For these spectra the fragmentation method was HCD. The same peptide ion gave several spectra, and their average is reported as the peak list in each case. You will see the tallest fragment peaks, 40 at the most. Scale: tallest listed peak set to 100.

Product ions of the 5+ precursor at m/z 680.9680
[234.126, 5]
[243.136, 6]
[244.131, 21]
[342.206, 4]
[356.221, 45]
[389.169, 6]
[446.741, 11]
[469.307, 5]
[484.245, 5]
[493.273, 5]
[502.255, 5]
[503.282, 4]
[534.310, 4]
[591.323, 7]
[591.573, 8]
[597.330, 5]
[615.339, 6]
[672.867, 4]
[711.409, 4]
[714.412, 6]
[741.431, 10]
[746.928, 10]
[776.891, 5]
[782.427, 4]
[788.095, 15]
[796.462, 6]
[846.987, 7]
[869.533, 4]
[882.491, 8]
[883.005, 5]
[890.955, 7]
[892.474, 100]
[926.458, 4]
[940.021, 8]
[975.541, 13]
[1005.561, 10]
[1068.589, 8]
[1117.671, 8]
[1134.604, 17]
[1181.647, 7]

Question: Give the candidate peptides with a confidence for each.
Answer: SSVDILVPDLPESVADATVATWHKKPGDVVVR [99%]

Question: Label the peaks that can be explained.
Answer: 342.21 internal DIL, 389.17 b4, 484.25 b5-H2O, 502.26 b5, 597.33 b6-H2O, 615.34 b6, 711.41 y12²⁺, 714.41 b7, 741.43 y7, 746.93 y13²⁺, 788.10 y22³⁺, 796.46 y14²⁺, 846.99 y15²⁺, 869.53 y8, 940.02 y17²⁺, 975.54 y18²⁺, 1068.59 y20²⁺, 1181.65 y22²⁺

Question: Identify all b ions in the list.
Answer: b4, b5, b6 and b7.

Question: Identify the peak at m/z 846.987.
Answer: The ion at m/z 846.987 is y15²⁺, corresponding to the last 15 residues (TVATWHKKPGDVVVR), charge 2+.

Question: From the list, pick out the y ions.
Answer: y7, y8, y12, y13, y14, y15, y17, y18, y20 and y22.